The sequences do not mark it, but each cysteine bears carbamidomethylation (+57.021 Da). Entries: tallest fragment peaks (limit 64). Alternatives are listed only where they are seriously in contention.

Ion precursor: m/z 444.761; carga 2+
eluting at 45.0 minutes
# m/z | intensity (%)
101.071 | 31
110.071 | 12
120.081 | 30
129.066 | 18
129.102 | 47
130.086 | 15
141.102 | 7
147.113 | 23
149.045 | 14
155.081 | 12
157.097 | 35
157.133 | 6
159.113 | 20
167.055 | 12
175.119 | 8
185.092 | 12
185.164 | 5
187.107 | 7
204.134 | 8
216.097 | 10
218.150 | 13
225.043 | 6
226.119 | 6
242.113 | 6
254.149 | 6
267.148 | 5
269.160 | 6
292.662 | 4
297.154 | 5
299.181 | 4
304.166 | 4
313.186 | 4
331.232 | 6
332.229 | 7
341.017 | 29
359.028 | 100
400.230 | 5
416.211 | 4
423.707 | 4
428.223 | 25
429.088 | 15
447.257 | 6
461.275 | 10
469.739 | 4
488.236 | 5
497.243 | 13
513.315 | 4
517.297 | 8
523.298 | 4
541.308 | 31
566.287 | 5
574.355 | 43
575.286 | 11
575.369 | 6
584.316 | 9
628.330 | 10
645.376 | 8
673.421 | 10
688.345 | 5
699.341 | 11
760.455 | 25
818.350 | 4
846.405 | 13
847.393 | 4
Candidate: GASVINTVK (confident, 99%)
PTMs: none | Monoisotopic mass: 887.5076 Da | Bonds covered: 5 of 8 | Precursor neutral mass: 887.507 Da | Residues whose order the peaks leave open: G1-A2, N6-V8
Assigned peaks: 101.071 = a2; 129.066 = b2; 129.102 = y1-H2O; 130.086 = y1-NH3; 147.113 = y1; 216.097 = b3; 297.154 = b4-H2O; 461.275 = y4; 574.355 = y5; 673.421 = y6; 760.455 = y7
Likely co-fragmented peptide: SPGVFFDHDKGK/3 at m/z 445.22, with 185.092 = b2; 204.134 = y2; 242.113 = b3; 332.229 = y3; 447.257 = y4; 584.316 = y5; 699.341 = y6; 846.405 = y7

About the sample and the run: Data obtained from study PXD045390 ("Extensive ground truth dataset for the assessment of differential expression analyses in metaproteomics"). Digestion enzyme: trypsin. These are HCD spectra acquired on Orbitrap Exploris 480.